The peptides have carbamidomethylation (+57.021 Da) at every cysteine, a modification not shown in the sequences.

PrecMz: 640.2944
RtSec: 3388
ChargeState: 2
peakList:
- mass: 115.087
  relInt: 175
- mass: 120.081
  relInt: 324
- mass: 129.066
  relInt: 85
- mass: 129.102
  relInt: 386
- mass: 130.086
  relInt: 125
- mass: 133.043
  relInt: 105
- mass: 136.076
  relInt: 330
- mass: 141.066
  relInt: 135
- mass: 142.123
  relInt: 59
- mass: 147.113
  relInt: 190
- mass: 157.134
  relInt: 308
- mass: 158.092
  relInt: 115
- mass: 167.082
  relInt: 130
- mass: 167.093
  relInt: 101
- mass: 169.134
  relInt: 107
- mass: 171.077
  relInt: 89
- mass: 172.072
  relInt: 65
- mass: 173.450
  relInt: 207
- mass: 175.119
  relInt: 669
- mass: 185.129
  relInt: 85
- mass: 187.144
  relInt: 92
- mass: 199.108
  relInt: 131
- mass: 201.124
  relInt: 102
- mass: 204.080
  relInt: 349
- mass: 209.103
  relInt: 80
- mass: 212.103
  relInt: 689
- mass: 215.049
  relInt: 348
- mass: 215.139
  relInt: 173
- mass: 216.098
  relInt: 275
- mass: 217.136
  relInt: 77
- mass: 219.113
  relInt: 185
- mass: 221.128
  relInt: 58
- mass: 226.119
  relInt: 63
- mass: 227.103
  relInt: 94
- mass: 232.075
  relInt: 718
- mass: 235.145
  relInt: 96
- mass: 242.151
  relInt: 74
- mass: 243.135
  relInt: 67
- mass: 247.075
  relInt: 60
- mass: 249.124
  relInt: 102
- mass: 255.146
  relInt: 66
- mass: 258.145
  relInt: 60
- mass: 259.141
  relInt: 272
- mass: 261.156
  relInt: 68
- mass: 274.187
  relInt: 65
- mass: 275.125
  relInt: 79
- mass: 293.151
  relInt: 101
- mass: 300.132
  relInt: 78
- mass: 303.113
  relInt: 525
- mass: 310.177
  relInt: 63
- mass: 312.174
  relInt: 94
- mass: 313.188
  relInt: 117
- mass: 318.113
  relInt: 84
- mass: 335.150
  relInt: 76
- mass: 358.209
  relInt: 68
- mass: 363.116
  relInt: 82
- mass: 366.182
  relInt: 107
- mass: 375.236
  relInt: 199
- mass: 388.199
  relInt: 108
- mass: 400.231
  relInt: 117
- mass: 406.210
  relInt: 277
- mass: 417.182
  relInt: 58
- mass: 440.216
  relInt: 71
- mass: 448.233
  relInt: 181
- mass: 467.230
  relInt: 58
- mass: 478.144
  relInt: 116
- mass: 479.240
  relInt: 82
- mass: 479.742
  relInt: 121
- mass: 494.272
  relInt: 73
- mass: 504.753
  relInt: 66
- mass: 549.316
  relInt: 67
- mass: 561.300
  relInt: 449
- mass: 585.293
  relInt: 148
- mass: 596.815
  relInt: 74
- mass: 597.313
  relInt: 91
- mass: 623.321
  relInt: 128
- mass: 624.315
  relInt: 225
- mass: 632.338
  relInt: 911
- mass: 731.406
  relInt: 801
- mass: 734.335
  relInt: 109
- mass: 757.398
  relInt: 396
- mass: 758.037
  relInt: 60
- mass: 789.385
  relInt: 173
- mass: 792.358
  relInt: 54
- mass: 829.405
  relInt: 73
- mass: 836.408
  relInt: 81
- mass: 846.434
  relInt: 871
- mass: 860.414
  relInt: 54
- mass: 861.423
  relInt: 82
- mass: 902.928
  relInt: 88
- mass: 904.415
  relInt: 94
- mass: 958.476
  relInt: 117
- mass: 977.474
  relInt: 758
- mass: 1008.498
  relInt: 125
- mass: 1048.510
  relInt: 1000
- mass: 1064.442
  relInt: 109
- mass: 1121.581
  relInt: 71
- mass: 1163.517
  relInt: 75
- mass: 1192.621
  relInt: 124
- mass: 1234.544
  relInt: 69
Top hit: ACAMDVAGETVR
Estimated confidence: secure, 99%
Modified residues: only the fixed ones | Backbone bonds with an ion: 9 of 11 | Species: Fusobacterium nucleatum
Explained peaks:
- 129.07: int. AG
- 133.04: imm(C(cam))
- 158.09: y1-NH3
- 175.12: y1
- 201.12: int. TV
- 204.08: a2
- 232.08: b2
- 247.08: int. MD
- 274.19: y2
- 303.11: b3
- 318.11: int. AMD
- 358.21: y3-NH3
- 363.12: int. CAM
- 375.24: y3
- 417.18: int. AMDV
- 478.14: int. CAMD
- 561.30: y5
- 632.34: y6
- 731.41: y7
- 829.41: y8-NH3
- 846.43: y8
- 977.47: y9
- 1048.51: y10

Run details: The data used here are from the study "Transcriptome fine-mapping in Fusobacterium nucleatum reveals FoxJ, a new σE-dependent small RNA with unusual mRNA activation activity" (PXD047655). Taxon: Fusobacterium nucleatum subsp. nucleatum ATCC 23726. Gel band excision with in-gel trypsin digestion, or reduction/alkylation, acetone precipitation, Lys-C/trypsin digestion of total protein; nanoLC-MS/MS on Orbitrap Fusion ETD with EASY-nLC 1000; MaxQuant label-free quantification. Sample conditions: strain: ATCC 23726; material: cells; genome: NZ_CP028109.1. The peptides result from digestion with trypsin. The instrument in this experiment was Orbitrap Fusion; ions were fragmented by HCD.